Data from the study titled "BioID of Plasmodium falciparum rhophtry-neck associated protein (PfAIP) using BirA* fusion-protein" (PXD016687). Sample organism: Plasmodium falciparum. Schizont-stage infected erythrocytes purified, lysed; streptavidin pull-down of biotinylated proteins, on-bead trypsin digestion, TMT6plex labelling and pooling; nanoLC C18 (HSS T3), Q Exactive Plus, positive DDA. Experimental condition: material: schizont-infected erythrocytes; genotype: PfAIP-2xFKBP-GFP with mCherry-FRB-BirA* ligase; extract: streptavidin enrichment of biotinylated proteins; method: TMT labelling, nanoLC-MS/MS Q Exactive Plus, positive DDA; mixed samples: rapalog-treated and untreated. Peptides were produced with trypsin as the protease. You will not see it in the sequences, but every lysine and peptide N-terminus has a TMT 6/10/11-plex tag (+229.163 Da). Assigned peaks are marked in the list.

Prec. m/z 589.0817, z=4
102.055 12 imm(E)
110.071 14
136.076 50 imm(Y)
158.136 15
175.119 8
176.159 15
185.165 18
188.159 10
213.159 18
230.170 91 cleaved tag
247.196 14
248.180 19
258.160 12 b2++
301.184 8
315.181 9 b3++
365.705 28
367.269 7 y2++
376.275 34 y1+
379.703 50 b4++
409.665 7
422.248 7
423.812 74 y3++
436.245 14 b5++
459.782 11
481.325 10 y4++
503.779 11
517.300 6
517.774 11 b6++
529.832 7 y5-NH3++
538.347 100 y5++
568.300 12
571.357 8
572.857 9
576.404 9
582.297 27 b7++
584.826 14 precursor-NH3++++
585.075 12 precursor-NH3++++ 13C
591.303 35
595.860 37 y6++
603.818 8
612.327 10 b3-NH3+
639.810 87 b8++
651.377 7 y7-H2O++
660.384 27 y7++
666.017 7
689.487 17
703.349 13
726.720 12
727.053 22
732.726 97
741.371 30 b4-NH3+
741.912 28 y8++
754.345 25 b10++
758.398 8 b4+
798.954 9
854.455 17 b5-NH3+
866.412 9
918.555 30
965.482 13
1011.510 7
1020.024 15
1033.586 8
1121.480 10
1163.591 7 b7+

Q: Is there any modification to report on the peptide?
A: Yes. Modification list: deamidation on N8.

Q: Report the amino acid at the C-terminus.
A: Lysine [K].

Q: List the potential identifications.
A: {"ERNEIYEN(deam)NDLKK": "98%"}

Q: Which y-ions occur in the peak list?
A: y1, y2, y3, y4, y5, y6, y7 and y8.